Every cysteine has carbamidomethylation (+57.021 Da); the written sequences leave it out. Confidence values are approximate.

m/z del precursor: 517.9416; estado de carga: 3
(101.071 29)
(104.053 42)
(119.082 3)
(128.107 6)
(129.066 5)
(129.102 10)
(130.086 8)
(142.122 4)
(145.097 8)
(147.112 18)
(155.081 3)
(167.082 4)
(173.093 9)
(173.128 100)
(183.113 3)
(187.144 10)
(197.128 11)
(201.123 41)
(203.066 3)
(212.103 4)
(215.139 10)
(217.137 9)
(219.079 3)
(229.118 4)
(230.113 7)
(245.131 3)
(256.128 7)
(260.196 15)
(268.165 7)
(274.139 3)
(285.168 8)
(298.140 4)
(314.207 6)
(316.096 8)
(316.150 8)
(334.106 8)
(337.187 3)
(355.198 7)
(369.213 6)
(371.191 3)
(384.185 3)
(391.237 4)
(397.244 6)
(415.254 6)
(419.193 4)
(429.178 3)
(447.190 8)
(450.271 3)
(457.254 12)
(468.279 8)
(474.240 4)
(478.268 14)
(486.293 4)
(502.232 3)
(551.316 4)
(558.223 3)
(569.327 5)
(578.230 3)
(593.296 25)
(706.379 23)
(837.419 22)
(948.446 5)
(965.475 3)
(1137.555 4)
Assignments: 147.112 [y1 +K], 260.196 [y2 +I], 391.237 [y3 +M], 478.268 [y4 +S], 593.296 [y5 +D], 706.379 [y6 +L], 837.419 [y7 +M], 965.475 [y8 +Q], 1137.555 [y10 +AT], 201.123 [b2 +TV], 314.207 [b3 +I], 415.254 [b4 +T], 486.293 [b5 +A], 129.102 [y1-H2O], 130.086 [y1-NH3], 948.446 [y8-NH3], 474.240 [y8-H2O^2], 183.113 [b2-H2O], 397.244 [b4-H2O], 468.279 [b5-H2O], 569.327 [b6-H2O], 173.128 [a2], 145.097 [int. TA-CO], 155.081 [int. TA-H2O], 173.093 [int. TA], 187.144 [int. IT-CO], 197.128 [int. IT-H2O], 203.066 [int. DS], 212.103 [int. TQ-H2O], 215.139 [int. IT], 217.137 [int. ML-CO], 219.079 [int. SM], 229.118 [int. LD], 230.113 [int. TQ], 245.131 [int. ML], 256.128 [int. TAT-H2O], 274.139 [int. TAT], 298.140 [int. LDS-H2O], 316.096 [int. DSM-H2O], 316.150 [int. LDS], 334.106 [int. DSM], 447.190 [int. MLDS], 101.071 [immonium Q], 104.053 [immonium M]
Plausible peptides:
- TVITATQMLDSMIK, 99%
PTMs: none
Precursor mass error: -1.2 ppm
Cleavages seen: 12 of 13
Measured neutral mass: 1550.803 Da

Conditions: The peptides come from proteins digested with trypsin. MS instrument: Q Exactive HF | fragmentation: HCD.